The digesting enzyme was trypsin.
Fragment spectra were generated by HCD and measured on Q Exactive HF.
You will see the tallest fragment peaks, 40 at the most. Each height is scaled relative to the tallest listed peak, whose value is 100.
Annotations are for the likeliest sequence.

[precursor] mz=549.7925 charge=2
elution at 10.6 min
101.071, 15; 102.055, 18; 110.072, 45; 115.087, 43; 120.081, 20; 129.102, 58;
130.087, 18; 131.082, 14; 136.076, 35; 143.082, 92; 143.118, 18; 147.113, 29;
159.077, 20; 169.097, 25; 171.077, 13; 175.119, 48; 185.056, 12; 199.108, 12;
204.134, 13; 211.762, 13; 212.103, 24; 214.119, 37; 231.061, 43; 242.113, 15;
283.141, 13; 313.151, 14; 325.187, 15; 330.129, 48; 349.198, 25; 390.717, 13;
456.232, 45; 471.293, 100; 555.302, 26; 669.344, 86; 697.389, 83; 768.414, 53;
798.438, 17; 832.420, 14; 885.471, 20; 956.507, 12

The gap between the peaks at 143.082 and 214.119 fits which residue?
That is a gap of 71.037, so it matches alanine (A) (residue mass 71.037).

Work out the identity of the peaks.
mz,ion
147.113,y1
471.293,y4
697.389,y6
349.198,y6^2
798.438,y7
885.471,y8
956.507,y9
143.082,b2
214.119,b3
129.102,y1-H2O
130.087,y1-NH3
390.717,y7-H2O^2
283.141,b4-H2O
115.087,a2
325.187,internal-PNL
102.055,imm(E)

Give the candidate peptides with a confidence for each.
AAASTPEPNLK (prob. 99%)

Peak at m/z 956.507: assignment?
Identity of m/z 956.507: y9 - the last 9 residues (ASTPEPNLK), charge 1+.

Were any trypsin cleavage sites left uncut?
No site was missed.

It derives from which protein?
Actin cytoskeleton-regulatory complex protein SLA1 (SLA1, P32790), residues 814 to 824.